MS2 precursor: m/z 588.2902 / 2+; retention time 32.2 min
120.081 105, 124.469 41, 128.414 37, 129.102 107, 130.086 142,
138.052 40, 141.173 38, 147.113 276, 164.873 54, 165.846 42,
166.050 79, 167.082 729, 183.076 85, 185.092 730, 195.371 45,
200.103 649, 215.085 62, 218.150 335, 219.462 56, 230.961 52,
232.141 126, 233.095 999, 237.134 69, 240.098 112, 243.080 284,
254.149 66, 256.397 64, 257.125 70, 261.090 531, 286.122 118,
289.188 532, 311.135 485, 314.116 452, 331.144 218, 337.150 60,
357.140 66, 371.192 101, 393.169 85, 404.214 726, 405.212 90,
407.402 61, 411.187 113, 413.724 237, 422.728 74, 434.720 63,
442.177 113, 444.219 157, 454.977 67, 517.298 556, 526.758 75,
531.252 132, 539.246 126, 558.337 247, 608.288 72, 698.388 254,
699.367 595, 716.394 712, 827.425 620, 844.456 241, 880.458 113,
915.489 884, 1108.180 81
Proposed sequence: EMAQQALDAAK
Match confidence: 99%
From protein: Uncharacterized protein (THSYN_27740, A0A2K8UFM0)
Organism: Candidatus Thiodictyon
Neutral mass: 1174.566 Da
Peak labels:
129.10 → y1-H2O
130.09 → y1-NH3
147.11 → y1
200.10 → int(AQ)
218.15 → y2
233.10 → a2
243.08 → b2-H2O
257.13 → int(QQ)
261.09 → b2
289.19 → y3
314.12 → b3-H2O
331.14 → int(MAQ)
371.19 → int(ALDA)
404.21 → y4
413.72 → y8-H2O²⁺
422.73 → y8²⁺
442.18 → b4-H2O
517.30 → y5
698.39 → y7-H2O
699.37 → y7-NH3
716.39 → y7
827.43 → y8-NH3
844.46 → y8
915.49 → y9

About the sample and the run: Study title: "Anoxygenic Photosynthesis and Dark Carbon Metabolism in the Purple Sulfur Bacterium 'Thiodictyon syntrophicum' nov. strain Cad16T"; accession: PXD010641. Sample source (organism): Candidatus Thiodictyon syntrophicum str. Cad16. Cell pellets lysed in sodium deoxycholate, sonicated, digested with iST kit; nanoLC C18 column, Q Exactive DDA, label-free quantification with MaxQuant. Experimental condition: strain: Cad16T; genome: GCA_002813775.1; material: cells from in situ dialysis bag culture; medium: autotrophic Pfennig's medium II; setting: Lake Cadagno chemocline, in situ. Proteins were proteolysed with trypsin. Recorded with HCD fragmentation (instrument: Q Exactive).